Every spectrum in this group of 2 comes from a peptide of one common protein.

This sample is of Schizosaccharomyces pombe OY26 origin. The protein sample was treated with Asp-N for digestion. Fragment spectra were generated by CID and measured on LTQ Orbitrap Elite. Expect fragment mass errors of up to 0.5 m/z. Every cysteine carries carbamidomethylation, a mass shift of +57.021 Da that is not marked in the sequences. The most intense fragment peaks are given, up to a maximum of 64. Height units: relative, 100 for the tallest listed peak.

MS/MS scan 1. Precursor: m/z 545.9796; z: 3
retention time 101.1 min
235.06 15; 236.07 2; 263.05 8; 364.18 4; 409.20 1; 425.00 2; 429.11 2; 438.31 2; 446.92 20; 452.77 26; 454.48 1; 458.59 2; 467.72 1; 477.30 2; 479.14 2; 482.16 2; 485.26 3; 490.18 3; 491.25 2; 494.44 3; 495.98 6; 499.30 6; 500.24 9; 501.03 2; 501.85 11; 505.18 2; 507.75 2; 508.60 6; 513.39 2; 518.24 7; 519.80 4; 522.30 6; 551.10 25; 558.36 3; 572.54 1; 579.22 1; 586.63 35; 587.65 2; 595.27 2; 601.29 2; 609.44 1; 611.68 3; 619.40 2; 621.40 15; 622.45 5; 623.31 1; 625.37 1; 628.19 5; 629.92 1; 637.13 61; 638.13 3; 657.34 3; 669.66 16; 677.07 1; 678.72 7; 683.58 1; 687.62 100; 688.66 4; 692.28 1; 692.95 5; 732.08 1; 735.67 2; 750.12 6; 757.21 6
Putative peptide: DFTTAPRLIVIRSF
Certainty: 99%
Runners-up: none
Fragment assignments:
m/z 235.06: a2 or y2-H2O
m/z 263.05: b2
m/z 364.18: b3
m/z 452.77: y12-H2O+++
m/z 501.85: y13-H2O+++ or y8++
m/z 518.24: b5-H2O
m/z 522.30: y4
m/z 551.10: y9++
m/z 586.63: y10++
m/z 621.40: y5
m/z 622.45: y5 isotope
m/z 637.13: y11++
m/z 687.62: y12++

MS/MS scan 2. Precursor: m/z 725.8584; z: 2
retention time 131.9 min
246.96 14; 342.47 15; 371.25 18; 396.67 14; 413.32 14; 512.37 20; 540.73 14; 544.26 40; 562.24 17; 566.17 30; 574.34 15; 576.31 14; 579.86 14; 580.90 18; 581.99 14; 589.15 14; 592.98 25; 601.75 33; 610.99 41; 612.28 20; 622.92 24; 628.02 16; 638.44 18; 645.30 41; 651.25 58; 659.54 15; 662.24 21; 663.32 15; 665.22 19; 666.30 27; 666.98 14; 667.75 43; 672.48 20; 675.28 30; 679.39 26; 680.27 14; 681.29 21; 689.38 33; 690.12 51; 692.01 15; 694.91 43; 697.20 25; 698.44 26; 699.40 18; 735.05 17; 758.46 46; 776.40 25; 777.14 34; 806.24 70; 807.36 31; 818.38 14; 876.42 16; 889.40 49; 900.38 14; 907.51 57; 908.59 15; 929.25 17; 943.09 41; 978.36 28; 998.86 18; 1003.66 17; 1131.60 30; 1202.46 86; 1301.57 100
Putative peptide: DILMATMLNGAAVM
Certainty: 99%
Runners-up: none
Fragment assignments:
m/z 544.26: b5
m/z 562.24: y6
m/z 645.30: b6
m/z 675.28: y7
m/z 776.40: b7
m/z 806.24: y8
m/z 807.36: y8 isotope
m/z 889.40: b8
m/z 907.51: y9
m/z 908.59: y9 isotope
m/z 978.36: y10
m/z 1131.60: b11
m/z 1202.46: b12
m/z 1301.57: b13

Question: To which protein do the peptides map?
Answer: Eukaryotic translation initiation factor 2 subunit gamma (tif213, Q09130).

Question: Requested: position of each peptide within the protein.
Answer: DILMATMLNGAAVM (119-132), DFTTAPRLIVIRSF (229-242).

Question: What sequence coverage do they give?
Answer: The peptides cover 28 of the 446 residues, i.e. 6%.